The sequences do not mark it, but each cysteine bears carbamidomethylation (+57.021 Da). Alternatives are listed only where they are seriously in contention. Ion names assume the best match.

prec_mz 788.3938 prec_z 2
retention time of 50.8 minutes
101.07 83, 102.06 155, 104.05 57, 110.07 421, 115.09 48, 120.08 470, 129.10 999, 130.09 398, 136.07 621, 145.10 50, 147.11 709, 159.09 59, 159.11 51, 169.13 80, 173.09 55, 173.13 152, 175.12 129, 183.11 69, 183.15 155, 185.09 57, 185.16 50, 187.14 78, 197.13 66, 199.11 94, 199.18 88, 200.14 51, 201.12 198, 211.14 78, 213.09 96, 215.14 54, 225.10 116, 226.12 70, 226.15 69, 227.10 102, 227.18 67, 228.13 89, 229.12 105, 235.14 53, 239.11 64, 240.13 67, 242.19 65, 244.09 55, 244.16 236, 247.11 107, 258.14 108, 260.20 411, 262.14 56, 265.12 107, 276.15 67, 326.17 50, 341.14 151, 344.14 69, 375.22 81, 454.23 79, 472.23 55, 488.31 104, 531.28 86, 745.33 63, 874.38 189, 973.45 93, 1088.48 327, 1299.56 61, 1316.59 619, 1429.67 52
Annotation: 102.06 [immonium E]; 129.10 [y1-H2O]; 130.09 [y1-NH3]; 147.11 [y1]; 159.09 [immonium W]; 242.19 [y2-H2O]; 260.20 [y2]; 344.14 [EVD internal]; 375.22 [y3]; 472.23 [b3]; 488.31 [y4]; 745.33 [b5]; 874.38 [b6]; 973.45 [b7]; 1088.48 [b8]; 1299.56 [b10-NH3]; 1316.59 [b10]; 1429.67 [b11]
Sequence: RWESWEVDLDIK [almost certain]
Molecular formula: C72H106N18O22; Precursor error: +0.1 ppm; Share of listed intensity explained: 46%; Bond coverage: 8 of 11; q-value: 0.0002

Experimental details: Digestion of the proteins employed trypsin. MS instrument: Q Exactive HF-X.